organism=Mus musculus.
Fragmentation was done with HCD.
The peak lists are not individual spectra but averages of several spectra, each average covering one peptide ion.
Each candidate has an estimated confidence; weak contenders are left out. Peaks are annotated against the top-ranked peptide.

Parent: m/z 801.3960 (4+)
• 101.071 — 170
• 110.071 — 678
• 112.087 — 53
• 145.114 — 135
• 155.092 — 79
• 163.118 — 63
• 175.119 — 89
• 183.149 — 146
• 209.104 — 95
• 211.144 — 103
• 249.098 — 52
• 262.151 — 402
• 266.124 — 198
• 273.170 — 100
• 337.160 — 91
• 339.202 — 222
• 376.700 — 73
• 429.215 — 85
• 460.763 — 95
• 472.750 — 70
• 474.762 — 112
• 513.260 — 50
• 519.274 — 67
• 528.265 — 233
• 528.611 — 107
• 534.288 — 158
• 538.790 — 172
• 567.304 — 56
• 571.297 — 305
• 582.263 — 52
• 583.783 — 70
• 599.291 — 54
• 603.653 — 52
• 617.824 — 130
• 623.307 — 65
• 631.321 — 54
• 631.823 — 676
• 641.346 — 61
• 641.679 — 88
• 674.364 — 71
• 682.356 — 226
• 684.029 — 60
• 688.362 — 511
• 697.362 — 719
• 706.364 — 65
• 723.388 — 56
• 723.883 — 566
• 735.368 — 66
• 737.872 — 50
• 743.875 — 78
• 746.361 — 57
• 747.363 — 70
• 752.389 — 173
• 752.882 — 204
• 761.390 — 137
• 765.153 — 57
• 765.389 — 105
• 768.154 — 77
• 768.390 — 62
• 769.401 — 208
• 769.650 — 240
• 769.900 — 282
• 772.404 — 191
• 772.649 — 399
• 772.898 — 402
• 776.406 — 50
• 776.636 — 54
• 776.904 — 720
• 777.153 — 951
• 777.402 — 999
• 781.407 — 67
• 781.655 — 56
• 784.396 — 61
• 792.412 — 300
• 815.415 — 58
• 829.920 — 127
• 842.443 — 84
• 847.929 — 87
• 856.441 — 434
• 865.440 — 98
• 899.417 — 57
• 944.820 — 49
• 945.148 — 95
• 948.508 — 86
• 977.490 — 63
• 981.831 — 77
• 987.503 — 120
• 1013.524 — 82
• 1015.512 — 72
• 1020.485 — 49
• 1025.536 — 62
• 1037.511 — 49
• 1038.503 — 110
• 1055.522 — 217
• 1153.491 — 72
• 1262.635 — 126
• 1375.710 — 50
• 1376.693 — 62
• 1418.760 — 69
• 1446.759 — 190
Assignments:
mz,ion
175.119,y1 +R
262.151,y2 +S
1153.491,y10
746.361,y13^2+ +PLQ
977.490,y26^3+
273.170,b1 +(itraq4)-Q
752.389,b5
376.700,b5^2+
948.508,b7 +PV
474.762,b7^2+
538.790,b8^2+ +Q
567.304,b9^2+ +G
1262.635,b10 +E
631.823,b10^2+
1375.710,b11 +I
688.362,b11^2+
1446.759,b12 +A
723.883,b12^2+
792.412,b13^2+ +H
528.611,b13^3+
856.441,b14^2+ +Q
571.297,b14^3+
603.653,b15^3+ +P
641.346,b16^3+ +L
1025.536,b17^2+ +Q
684.029,b17^3+
429.215,y8-98^2+
1055.522,y10-98
528.265,y10-98^2+
697.362,y13-98^2+
761.390,y14-98^2+
829.920,y15-98^2+
865.440,y16-98^2+
735.368,b5-17
623.307,b10-17^2+
847.929,b14-17^2+
1418.760,a12
776.904,prec-98^4+
183.149,internal PL-28
209.104,internal AH
211.144,internal PL
266.124,internal HQ
337.160,internal AHQ
339.202,internal QPL
101.071,imm(Q)
110.071,imm(H)
112.087,imm(R-17)
641.679,b16^3+ isotope
777.153,prec-98^4+ isotope
777.402,prec-98^4+ 2nd isotope
1376.693,b11 isotope
ID: (itraq4)-QGHREPVQGEIAHQPLQPTGPS(ph)SRESR
Confidence: low
Competing matches: (itraq4)-QGHREPVQGEIAHQPLQPTGPSS(ph)RESR (low); (itraq4)-QGHREPVQGEIAHQPLQPTGPSSRES(ph)R (very low); (itraq4)-QGHREPVQGEIAHQPLQPT(ph)GPSSRESR (very low)